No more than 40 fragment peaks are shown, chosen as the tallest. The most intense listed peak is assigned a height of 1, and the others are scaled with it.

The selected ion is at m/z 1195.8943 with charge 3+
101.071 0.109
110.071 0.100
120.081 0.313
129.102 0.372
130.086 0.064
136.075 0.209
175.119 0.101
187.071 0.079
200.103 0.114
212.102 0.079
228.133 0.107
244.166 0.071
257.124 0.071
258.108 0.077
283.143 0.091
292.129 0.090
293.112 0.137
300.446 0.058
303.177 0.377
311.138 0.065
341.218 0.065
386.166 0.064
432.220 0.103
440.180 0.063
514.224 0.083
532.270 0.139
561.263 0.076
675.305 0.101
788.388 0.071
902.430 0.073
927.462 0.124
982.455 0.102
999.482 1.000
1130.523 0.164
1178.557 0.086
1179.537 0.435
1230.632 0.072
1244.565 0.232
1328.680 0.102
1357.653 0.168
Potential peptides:
1) ADAQQN(+0.98)KFNKDQQSAFYEILNMPNLNEEQR selected as M+1: 60%
2) ADAQQNKFNKDQ(+0.98)QSAFYEILNMPNLNEEQR selected as M+1: 15%
3) something else: 25%
Measured neutral mass: 3584.661 Da (M+1 peak)
Peak annotations, assuming the first: 101.071 immonium Q | 120.081 immonium F | 136.075 immonium Y | 175.119 y1 | 187.071 b2 | 200.103 internal-AQ | 212.102 internal-PN | 228.133 internal-LN | 257.124 internal-QQ | 258.108 b3 | 283.143 internal-FY-CO | 293.112 internal-YE | 303.177 y2 | 311.138 internal-FY | 341.218 internal-ILN | 386.166 b4 | 432.220 y3 | 440.180 internal-FYE | 514.224 b5 | 561.263 y4 | 675.305 y5 | 788.388 y6 | 902.430 y7 | 982.455 y8-NH3 | 999.482 y8 | 1130.523 y9 | 1244.565 y10 | 1357.653 y11

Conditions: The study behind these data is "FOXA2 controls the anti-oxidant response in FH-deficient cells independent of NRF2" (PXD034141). The sample originates from Mus musculus. Sample conditions: strain: Fh1fl/fl cell line; material: cells; genotype: wild type (Fh1 floxed); time: 48 hours culture; extract: RIME immunoprecipitation, on-bead tryptic digest. Cleaved with trypsin. Fragmentation by HCD; spectra measured on Q Exactive HF.